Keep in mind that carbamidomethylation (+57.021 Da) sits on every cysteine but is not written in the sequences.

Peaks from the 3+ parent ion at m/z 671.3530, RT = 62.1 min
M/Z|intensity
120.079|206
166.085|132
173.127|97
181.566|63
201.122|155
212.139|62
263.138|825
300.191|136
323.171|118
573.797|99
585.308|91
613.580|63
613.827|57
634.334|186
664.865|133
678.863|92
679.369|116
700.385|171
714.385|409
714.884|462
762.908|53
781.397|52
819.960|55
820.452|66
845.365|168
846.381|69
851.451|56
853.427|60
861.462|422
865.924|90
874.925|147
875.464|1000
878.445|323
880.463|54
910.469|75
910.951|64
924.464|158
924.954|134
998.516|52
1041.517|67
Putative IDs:
* (pyro)-QRGPRGPYPPGPLAPPQPF [90%]
Molecular formula: C95H138N26O23
Monoisotopic mass: 2011.0428 Da
Mass error: -2.8 ppm
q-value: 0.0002
Protein: Submaxillary gland androgen-regulated protein 3B (SMR3B, P02814)
Neutral mass: 2011.037 Da
Residues the ladder does not order: Q1-G11, P12-L13, P16-Q17
Peak identities: 166.085 is y1, 263.138 is y2, 585.308 is y5, 573.797 is b11^2, 678.863 is b13^2, 714.385 is b14^2, 762.908 is b15^2, 875.464 is b17^2, 323.171 is internal PPQ, 120.079 is imm(F), 679.369 is b13^2 M+1, 714.884 is b14^2 M+1

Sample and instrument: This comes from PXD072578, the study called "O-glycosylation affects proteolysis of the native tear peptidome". The sample under study is from Homo sapiens. Sample details: material: tear fluid; extract: endogenous peptides (10 kDa filtrate). Protease: none. Recorded with HCD fragmentation (instrument: Orbitrap Eclipse).